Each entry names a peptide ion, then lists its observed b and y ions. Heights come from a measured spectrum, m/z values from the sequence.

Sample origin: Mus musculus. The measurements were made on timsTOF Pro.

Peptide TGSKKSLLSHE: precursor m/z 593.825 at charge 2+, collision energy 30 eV
485.235 100 y4
502.298 89 b5
589.330 77 b6
598.320 27 y5
685.352 50 y6
702.414 24 b7
813.446 56 y7
815.499 31 b8
902.531 57 b9

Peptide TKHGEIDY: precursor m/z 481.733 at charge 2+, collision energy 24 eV
297.108 72 y2
367.209 63 b3
424.230 22 b4
539.235 76 y4
553.273 100 b5
596.256 83 y5
666.357 77 b6
733.315 66 y6
781.384 63 b7
861.410 60 y7

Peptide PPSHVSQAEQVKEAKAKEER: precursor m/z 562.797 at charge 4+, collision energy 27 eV
303.156 47 b6++
304.162 80 y2
316.672 33 y5++
367.185 57 b7++
380.719 75 y6++
402.704 45 b8++
416.238 78 y7++
419.204 48 b4
433.204 40 y3
467.225 52 b9++
480.759 8 y8++
518.272 74 b5
531.254 72 b10++
544.807 100 y9++
561.299 37 y4
594.341 67 y10++
605.304 38 b6
632.336 51 y5
658.370 65 y11++
709.357 55 b13++
722.891 79 y12++
733.363 19 b7
758.410 75 y13++
804.400 16 b8
831.468 32 y7
865.955 39 y15++
933.442 32 b9
960.511 23 y8
1061.501 8 b10
1088.606 50 y9

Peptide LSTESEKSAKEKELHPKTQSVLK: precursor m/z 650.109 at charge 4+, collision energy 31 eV
450.779 53 y8++
519.309 43 y9++
575.851 52 y10++
675.404 24 y6
704.420 62 y12++
724.367 63 b13++
768.941 23 y13++
775.383 37 b7
849.439 100 b15++
900.551 39 y8
933.452 21 b9

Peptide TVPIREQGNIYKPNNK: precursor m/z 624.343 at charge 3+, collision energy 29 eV
375.199 18 y3
472.251 24 y4
600.346 16 y5
696.404 19 b6
763.410 27 y6
787.426 13 y13++
824.462 4 b7
835.952 100 y14++
876.494 24 y7

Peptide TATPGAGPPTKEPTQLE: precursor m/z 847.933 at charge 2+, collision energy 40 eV
371.193 36 b4
389.203 33 y3
428.214 49 b5
490.251 38 y4
499.251 78 b6
556.273 86 b7
587.304 100 y5
653.325 38 b8
716.346 38 y6
750.378 27 b9
844.441 17 y7
851.426 38 b10
945.489 31 y8
979.521 19 b11
1042.542 14 y9

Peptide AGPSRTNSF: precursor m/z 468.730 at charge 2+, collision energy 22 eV
313.151 18 b4
367.161 28 y3
468.209 35 y4
469.252 90 b5
570.299 31 b6
624.310 49 y5
684.342 64 b7
711.342 100 y6
771.374 73 b8
808.395 100 y7
865.416 56 y8

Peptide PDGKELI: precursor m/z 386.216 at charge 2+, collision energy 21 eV
398.203 49 b4
527.246 34 b5
559.345 23 y5
640.330 99 b6
674.372 100 y6

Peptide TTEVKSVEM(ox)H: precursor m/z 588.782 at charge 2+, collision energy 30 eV
303.112 64 y2
332.145 70 b3
431.214 85 b4
432.155 67 y3
531.223 84 y4
559.309 45 b5
618.255 64 y5
646.341 52 b6
745.409 67 b7
746.350 100 y6
845.419 53 y7
874.452 42 b8
974.461 38 y8
1021.487 64 b9

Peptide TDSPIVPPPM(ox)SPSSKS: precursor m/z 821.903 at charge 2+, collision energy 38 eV
304.114 36 b3
401.167 96 b4
505.262 52 y5
514.251 100 b5
613.319 58 b6
710.372 51 b7
807.425 25 b8
836.382 24 y8
933.435 37 y9
1030.487 93 y10
1051.513 41 b10

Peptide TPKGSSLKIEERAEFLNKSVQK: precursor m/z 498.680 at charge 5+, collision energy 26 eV
327.203 79 b3
374.240 61 y3
461.272 70 y4
471.256 30 b5
558.288 66 b6
582.325 25 y10++
589.367 86 y5
671.372 86 b7
703.410 11 y6
763.912 40 b14++
789.418 65 y13++
799.467 100 b8
963.562 70 y8

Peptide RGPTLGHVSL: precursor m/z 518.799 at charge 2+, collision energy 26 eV
318.202 47 y3
525.314 41 b5
582.336 100 b6
625.367 23 y6
719.395 76 b7
818.463 60 b8
880.489 62 y9

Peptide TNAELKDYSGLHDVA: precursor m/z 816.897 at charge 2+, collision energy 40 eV
416.178 57 b4
441.209 53 y4
529.262 91 b5
554.293 100 y5
611.315 96 y6
698.347 24 y7
772.384 63 b7
861.410 26 y8
976.437 56 y9
1022.479 12 b9
1104.532 42 y10

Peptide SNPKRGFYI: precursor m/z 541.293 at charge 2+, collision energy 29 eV
295.165 45 y2
583.331 51 b5
655.356 28 y5
783.451 35 y6
787.421 34 b7
880.504 100 y7
950.484 55 b8